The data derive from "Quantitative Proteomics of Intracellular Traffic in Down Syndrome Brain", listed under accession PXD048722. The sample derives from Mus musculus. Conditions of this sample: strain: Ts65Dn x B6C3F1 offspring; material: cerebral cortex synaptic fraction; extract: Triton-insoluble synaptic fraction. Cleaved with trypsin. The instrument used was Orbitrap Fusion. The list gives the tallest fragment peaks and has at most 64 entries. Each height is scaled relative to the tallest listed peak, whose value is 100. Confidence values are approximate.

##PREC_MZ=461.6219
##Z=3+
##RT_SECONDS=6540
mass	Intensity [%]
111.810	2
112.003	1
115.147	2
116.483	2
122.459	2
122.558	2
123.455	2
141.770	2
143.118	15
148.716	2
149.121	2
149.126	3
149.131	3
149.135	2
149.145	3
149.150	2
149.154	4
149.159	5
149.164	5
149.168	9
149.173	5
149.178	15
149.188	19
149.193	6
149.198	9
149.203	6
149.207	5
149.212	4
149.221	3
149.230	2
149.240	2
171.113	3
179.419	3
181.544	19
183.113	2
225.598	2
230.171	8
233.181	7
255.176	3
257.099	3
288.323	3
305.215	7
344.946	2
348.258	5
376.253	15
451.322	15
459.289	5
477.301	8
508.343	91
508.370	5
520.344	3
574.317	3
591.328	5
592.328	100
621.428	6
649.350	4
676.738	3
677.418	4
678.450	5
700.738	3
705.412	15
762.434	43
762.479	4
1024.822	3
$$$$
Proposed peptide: [+304.2071]-ATDLGLGK[+304.2071]
Confidence: 0.99
Next best: -
Molecular formula: C49[13C]14H109N11[15N]4O18; Calculated mass: 1381.8426 Da; Error: +0.9 ppm; Explained intensity: 62%; Cleavages seen: 7 of 7; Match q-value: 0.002; Protein: Proton-coupled zinc antiporter SLC30A9, mitochondrial (Slc30a9, Q5IRJ6); Residues: 479-486; Taxon: Mus musculus; Order not fixed by the main ion series: none
Labelled peaks:
int. LG-CO: 143.118
int. LG: 171.113
whole tag: 305.215
a1: 348.258
b1: 376.253
y1: 451.322
b2-H2O: 459.289
b2: 477.301
y2: 508.343
b3-H2O: 574.317
b3: 592.328
y3: 621.428
a4: 677.418
y4: 678.450
b4: 705.412
b5: 762.434